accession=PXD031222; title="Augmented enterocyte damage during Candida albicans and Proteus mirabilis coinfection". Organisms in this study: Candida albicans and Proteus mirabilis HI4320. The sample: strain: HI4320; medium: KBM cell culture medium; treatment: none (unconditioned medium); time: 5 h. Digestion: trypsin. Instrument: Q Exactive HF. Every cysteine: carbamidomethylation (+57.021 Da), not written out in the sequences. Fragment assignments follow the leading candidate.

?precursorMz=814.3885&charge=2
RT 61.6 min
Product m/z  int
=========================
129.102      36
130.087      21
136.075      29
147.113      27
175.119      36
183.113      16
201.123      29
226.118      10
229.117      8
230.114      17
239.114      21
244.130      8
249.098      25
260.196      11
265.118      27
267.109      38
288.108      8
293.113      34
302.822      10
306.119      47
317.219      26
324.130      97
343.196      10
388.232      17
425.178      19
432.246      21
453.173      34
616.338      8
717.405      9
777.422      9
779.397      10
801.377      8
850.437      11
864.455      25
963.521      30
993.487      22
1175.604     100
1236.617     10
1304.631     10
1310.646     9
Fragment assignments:
mz,ion
1175.604,y11
324.130,b3
306.119,b3-H2O
267.109,internal EH
175.119,y1
453.173,b4
963.521,y9
201.123,internal DL-CO
136.075,imm Y
249.098,internal EH-H2O
239.114,internal EH-CO
425.178,a4
388.232,y4
850.437,y8
1304.631,y12
779.397,y7
616.338,y6
229.117,internal DL
Best candidate: GEHEPDLAYVEAAAR (99%)
Modified residues: none
Calculated mass: 1626.7638 Da
Error: -0.8 ppm
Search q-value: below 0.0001
Source protein: UDP-N-acetyl-D-mannosamine dehydrogenase (rffD, B4F1W0)
Residues: 89-103
Taxon: Proteus mirabilis